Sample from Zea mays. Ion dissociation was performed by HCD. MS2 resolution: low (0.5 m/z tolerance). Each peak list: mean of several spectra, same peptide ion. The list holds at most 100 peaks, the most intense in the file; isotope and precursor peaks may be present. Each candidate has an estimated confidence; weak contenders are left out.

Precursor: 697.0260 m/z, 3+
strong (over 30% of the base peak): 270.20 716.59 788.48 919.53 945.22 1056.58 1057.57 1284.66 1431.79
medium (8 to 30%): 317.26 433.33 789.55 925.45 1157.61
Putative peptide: LSSSGILFEVHMAAEELQK (fairly high, 90%)
Intensity explained: 87% | Bonds covered: 6 of 18 | Residues the ladder does not order: L1-S2, S3-L7, E9-V10, A13-K19
Peak assignments:
b3-H2O	270.20
y12^2+	716.59
y7	788.48
y7 isotope	789.55
y8	919.53
y17^2+	945.22
y9	1056.58
y9 isotope	1057.57
y11	1284.66
y12	1431.79